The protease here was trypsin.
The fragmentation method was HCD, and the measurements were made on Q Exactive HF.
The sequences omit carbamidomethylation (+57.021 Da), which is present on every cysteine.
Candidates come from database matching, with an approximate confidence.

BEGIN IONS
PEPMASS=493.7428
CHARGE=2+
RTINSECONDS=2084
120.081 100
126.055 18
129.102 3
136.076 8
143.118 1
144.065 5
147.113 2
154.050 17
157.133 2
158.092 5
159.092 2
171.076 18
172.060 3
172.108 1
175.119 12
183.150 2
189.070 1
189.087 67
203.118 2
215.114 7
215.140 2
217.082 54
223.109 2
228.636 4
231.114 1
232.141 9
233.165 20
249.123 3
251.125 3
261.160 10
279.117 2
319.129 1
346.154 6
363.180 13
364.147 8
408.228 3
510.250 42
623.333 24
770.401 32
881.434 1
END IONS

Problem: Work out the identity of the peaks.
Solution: [(175.119, "y1+ +R"), (232.141, "y2+ +G"), (363.180, "y3+ +M"), (510.250, "y4+ +F"), (623.333, "y5+ +L"), (770.401, "y6+ +F"), (217.082, "b2+ +SE"), (364.147, "b3+ +F"), (158.092, "y1-NH3+"), (215.114, "y2-NH3+"), (346.154, "y3-NH3+"), (881.434, "y7-H2O+"), (189.087, "a2+"), (189.070, "int MG"), (233.165, "int FL-CO"), (261.160, "int FL"), (279.117, "int FM"), (408.228, "int FLF"), (120.081, "imm(F)")]

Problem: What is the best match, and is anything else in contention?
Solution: SEFLFMGR
Reliability: confident

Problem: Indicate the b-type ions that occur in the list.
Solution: b2 and b3.

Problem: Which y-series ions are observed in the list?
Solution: y1, y2, y3, y4, y5 and y6.

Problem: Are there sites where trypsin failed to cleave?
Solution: None were missed.